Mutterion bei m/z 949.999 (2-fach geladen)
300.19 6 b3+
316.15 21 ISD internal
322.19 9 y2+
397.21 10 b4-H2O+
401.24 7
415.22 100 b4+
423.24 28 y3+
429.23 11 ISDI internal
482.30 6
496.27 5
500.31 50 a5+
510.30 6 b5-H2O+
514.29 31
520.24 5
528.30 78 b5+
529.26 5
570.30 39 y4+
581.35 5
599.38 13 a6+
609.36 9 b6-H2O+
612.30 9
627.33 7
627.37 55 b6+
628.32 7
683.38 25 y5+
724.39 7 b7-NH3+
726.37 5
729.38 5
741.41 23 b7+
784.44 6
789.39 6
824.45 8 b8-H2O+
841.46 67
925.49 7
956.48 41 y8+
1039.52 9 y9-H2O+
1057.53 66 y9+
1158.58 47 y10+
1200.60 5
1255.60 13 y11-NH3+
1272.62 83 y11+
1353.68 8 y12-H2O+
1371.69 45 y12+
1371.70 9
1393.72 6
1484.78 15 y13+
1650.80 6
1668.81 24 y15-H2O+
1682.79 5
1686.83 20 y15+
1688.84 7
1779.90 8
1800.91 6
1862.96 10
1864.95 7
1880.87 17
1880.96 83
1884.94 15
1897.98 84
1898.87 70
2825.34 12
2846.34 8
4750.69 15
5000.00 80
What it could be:
- VISDIVNTTEGSLFTFR (prob. 99%)
Formula: C85H135N21O28; Calculated mass: 1897.9785 Da; Explained intensity: 58%; Backbone bonds with an ion: 12 of 16; Measured neutral mass: 1897.983 Da; Residues the ladder does not order: V1-I2, E10-S12, F16-R17

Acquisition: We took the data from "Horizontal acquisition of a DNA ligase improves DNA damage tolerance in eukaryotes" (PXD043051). The sample was sourced from Adineta vaga. The sample: material: whole animal soluble protein extract. Peptides were produced with trypsin as the protease. What were the spectra measured on? timsTOF Pro.